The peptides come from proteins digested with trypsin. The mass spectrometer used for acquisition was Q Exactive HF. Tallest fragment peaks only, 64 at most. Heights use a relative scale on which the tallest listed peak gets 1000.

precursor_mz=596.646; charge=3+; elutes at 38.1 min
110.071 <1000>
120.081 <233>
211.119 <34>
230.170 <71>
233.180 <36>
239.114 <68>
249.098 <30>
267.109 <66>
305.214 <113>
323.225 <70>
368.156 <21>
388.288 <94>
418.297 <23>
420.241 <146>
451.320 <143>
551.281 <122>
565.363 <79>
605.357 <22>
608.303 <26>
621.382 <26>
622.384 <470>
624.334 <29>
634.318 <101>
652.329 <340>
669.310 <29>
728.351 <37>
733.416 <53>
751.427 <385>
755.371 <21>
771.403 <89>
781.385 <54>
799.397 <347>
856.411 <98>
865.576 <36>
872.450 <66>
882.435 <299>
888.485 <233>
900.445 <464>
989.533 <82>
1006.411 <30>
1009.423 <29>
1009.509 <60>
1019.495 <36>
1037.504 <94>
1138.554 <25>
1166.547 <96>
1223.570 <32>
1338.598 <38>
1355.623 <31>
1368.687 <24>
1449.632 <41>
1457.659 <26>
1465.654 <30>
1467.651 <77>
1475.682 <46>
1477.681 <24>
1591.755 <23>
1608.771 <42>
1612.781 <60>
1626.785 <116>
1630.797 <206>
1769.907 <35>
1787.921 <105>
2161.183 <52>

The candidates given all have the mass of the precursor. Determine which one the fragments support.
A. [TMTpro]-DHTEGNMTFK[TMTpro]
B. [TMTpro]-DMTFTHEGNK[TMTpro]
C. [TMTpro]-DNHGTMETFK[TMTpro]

[TMTpro]-DMTFTHEGNK[TMTpro], choice B. Counting the matched b and y ions gives 4 for A, 16 for B and 5 for C.

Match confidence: 0.99
Explained peaks:
451.320 y1+
565.363 y2+
622.384 y3+
751.427 y4+
888.485 y5+
989.533 y6+
1368.687 y9+
420.241 b1+
551.281 b2+
652.329 b3+
799.397 b4+
900.445 b5+
1037.504 b6+
1166.547 b7+
1223.570 b8+
669.310 b9++
605.357 y3-NH3+
733.416 y4-H2O+
634.318 b3-H2O+
781.385 b4-H2O+
882.435 b5-H2O+
1019.495 b6-H2O+
624.334 a3+
771.403 a4+
872.450 a5+
1009.509 a6+
1138.554 a7+
1787.921 p+
211.119 TH-CO internal
239.114 TH internal
249.098 HE-H2O internal
267.109 HE internal
368.156 THE internal
110.071 imm(H)
120.081 imm(F)
305.214 cleaved tag